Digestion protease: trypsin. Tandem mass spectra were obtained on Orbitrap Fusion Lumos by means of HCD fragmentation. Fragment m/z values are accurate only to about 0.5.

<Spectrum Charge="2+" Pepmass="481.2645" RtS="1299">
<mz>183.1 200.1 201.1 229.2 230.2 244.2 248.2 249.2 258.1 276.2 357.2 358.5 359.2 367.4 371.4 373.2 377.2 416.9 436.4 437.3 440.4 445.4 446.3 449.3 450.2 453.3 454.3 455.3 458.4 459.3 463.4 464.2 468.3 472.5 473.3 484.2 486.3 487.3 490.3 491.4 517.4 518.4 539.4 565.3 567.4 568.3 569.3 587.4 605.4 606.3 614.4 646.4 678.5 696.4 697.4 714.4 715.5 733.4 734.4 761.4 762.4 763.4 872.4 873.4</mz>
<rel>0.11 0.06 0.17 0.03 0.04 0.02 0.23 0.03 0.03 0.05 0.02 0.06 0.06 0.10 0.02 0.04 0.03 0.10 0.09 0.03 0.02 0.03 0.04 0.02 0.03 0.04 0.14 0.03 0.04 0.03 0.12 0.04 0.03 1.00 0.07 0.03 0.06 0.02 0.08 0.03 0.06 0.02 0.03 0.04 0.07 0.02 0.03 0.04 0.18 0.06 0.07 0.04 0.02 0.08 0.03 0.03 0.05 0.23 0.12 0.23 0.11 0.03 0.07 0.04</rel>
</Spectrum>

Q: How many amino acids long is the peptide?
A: 8 amino acid residues.

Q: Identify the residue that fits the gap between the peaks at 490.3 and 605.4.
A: That is a gap of 115.1, so it matches aspartate (D) (residue mass 115.0).

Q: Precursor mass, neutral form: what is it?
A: 960.514 Da, calculated as (m/z − 1.00728) × 2.

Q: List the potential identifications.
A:
* EVKDLETK	99%

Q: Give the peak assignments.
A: [(201.1, "a2"), (229.2, "b2"), (230.2, "y2-H2O"), (248.2, "y2"), (357.2, "b3"), (367.4, "y6++"), (377.2, "y3"), (416.9, "y7++"), (454.3, "b4-H2O"), (472.5, "parent-H2O++"), (490.3, "y4"), (491.4, "y4 M+1"), (567.4, "b5-H2O"), (587.4, "y5-H2O"), (605.4, "y5"), (606.3, "y5 M+1"), (696.4, "b6-H2O"), (714.4, "b6"), (715.5, "y6-H2O"), (733.4, "y6"), (734.4, "y6 M+1")]

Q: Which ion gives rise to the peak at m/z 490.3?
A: m/z 490.3 is assigned as y4, that is, the last 4 residues (LETK), charge 1+.

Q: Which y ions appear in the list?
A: y2, y3, y4, y5, y6 and y7.

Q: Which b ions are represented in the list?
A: b2, b3 and b6.

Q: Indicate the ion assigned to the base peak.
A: What appears at m/z 472.5 is parent-H2O++, namely the whole peptide after loss of water.